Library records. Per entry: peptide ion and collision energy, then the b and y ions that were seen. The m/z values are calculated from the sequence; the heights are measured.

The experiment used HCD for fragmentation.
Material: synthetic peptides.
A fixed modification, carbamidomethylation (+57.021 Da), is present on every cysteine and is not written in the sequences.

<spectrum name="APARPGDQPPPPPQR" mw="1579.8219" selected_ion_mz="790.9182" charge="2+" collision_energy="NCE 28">
<mz>175.12 396.24 445.73 494.25 542.78 593.30 665.34 671.35 691.39 706.87 788.44 793.40 916.50 1185.60 1406.72</mz>
<rel_int>8 10 1 6 2 1 100 2 2 2 16 12 74 11 4</rel_int>
<ion>"y1" "b4" "b9^2" "b10^2" "b11^2" "y11^2" "b7" "y12^2" "y6" "y13^2" "y7" "b8" "y8" "y11" "b14"</ion>
</spectrum>

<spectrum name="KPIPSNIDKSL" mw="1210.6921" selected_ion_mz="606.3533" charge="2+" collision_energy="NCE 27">
<mz>132.10 219.13 226.15 339.24 347.23 433.24 436.29 437.24 462.26 493.78 497.29 540.81 542.31 575.34 637.37 689.38 750.45 776.41 865.48 873.47 986.55 993.57 1083.60</mz>
<rel_int>5 37 19 89 18 2 3 8 9 2 19 83 12 3 9 3 31 4 75 100 22 51 29</rel_int>
<ion>"y1" "y2" "b2" "b3" "y3" "b8^2" "b4" "y8^2" "y4" "y9^2" "b9^2" "b10^2" "y10^2" "y5" "b6" "y6" "b7" "y7" "b8" "y8" "y9" "b9" "y10"</ion>
</spectrum>

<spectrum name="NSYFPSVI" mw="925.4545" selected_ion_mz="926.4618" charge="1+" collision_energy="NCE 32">
<mz>132.10 202.08 231.17 318.20 365.15 415.26 512.21 562.32</mz>
<rel_int>3 21 20 5 100 61 4 12</rel_int>
<ion>"y1" "b2" "y2" "y3" "b3" "y4" "b4" "y5"</ion>
</spectrum>

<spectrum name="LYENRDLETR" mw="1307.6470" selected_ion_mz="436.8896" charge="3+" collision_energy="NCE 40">
<mz>175.12 276.17 395.21 405.21 452.24 452.73 516.76 517.25 518.29 598.29 633.32</mz>
<rel_int>98 100 6 18 62 18 60 21 32 85 23</rel_int>
<ion>"y1" "y2" "y6^2" "y3" "y7^2" "b7^2" "y8^2" "b8^2" "y4" "y9^2" "y5"</ion>
</spectrum>

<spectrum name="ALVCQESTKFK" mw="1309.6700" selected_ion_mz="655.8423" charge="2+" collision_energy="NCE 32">
<mz>147.11 185.13 284.20 294.18 422.28 434.23 444.23 514.25 523.32 563.78 572.29 610.36 620.32 701.33 739.40 788.36 867.46 889.41 1027.49 1126.56 1164.57 1239.64</mz>
<rel_int>14 100 18 21 12 2 4 53 9 50 1 23 12 3 29 1 31 1 85 41 3 1</rel_int>
<ion>"y1" "b2" "b3" "y2" "y3" "y7^2" "b4" "y8^2" "y4" "y9^2" "b5" "y5" "y10^2" "b6" "y6" "b7" "y7" "b8" "y8" "y9" "b10" "y10"</ion>
</spectrum>

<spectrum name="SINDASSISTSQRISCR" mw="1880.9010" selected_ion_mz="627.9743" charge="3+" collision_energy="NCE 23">
<mz>201.12 315.17 430.19 501.23 504.26 547.77 604.31 647.83 691.35 726.86 784.38 841.40</mz>
<rel_int>13 2 2 2 1 5 3 8 27 18 17 100</rel_int>
<ion>"b2" "b3" "b4" "b5" "y8^2" "y9^2" "y10^2" "y11^2" "y12^2" "y13^2" "y14^2" "y15^2"</ion>
</spectrum>

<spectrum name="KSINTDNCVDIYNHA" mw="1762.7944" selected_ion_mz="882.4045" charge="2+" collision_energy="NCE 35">
<mz>216.13 227.11 329.22 341.16 387.19 504.22 617.30 659.34 732.33</mz>
<rel_int>15 100 11 31 3 17 8 8 7</rel_int>
<ion>"b2" "y2" "b3" "y3" "b7^2" "y4" "y5" "b6" "y6"</ion>
</spectrum>

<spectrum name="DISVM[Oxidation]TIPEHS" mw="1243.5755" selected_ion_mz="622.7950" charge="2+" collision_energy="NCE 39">
<mz>106.05 229.12 243.11 316.15 372.15 415.22 469.20 562.25 582.29 683.34 830.37 929.44 1016.47</mz>
<rel_int>3 26 59 10 9 1 100 1 8 5 7 1 2</rel_int>
<ion>"y1" "b2" "y2" "b3" "y3" "b4" "y4" "b5" "y5" "y6" "y7" "y8" "y9"</ion>
</spectrum>

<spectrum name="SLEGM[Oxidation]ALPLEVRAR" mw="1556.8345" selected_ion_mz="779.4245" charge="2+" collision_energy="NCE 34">
<mz>175.12 201.12 246.16 330.17 387.19 402.26 420.76 477.30 501.33 512.82 534.22 586.33 605.26 614.85 630.37 679.37 743.45 840.51 953.59 1024.63 1228.68</mz>
<rel_int>33 40 10 8 10 6 39 18 29 16 2 1 5 15 6 7 6 100 17 14 2</rel_int>
<ion>"y1" "b2" "y2" "b3" "b4" "y3" "y7^2" "y8^2" "y4" "y9^2" "b5" "y10^2" "b6" "y11^2" "y5" "y12^2" "y6" "y7" "y8" "y9" "y11"</ion>
</spectrum>

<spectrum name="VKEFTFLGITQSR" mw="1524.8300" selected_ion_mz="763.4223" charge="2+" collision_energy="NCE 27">
<mz>175.12 228.17 262.15 357.21 390.21 491.26 504.28 604.34 605.33 661.36 713.89 752.40 774.45 865.48 921.52 922.50 1022.56 1035.59 1169.63 1298.67</mz>
<rel_int>11 35 12 30 6 22 10 10 17 89 37 15 54 22 54 22 57 11 53 100</rel_int>
<ion>"y1" "b2" "y2" "b3" "y3" "y4" "b4" "y5" "b5" "y6" "y12^2" "b6" "y7" "b7" "y8" "b8" "y9" "b9" "y10" "y11"</ion>
</spectrum>